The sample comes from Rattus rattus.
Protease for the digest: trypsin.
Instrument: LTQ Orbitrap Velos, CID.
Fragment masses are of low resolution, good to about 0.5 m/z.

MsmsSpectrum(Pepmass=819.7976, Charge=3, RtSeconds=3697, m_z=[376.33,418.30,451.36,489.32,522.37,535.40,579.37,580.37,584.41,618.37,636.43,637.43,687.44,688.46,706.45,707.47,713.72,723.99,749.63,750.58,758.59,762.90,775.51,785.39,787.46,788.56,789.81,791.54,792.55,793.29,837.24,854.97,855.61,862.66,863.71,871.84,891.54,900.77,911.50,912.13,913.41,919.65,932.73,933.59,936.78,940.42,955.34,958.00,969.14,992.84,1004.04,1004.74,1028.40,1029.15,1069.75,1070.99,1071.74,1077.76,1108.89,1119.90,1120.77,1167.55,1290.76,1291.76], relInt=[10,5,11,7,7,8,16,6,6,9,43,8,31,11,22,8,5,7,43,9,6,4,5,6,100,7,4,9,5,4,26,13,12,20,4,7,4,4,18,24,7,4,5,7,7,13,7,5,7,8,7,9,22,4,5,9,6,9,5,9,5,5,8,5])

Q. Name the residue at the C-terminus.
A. Lysine, written K.

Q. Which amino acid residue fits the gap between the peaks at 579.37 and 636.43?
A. They sit 57.06 apart, and that matches glycine (G) (residue mass 57.02).

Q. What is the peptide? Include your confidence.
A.
1. [+304.2054]-ALES[+79.9663]PERPFLAILGGAK[+304.2054]	confident

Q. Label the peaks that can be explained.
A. y1 (451.36) | y2 (522.37) | y3 (579.37) | y4 (636.43) | y7 (933.59) | y10 (1290.76) | y11++ (723.99) | y13++ (837.24) | b1 (376.33) | b2 (489.32) | b3 (618.37) | b4 (785.39) | b7 (1167.55) | b9++ (706.45) | b10++ (762.90) | b12++ (854.97) | b14++ (940.42) | b16++ (1004.04) | y16-H3PO4++ (992.84) | b4-H3PO4 (687.44) | b7-H3PO4 (1069.75) | b7-H3PO4++ (535.40) | b15-H3PO4++ (919.65) | b16-H3PO4++ (955.34) | y5 or b11-H3PO4++ (749.63) | y6 or b13-H3PO4++ (862.66) | b13++ or y14-H2O++ (911.50) | prec-H3PO4+++ (787.46) | y3 iso1 (580.37) | y4 iso1 (637.43) | b4-H3PO4 iso1 (688.46) | y10 iso1 (1291.76)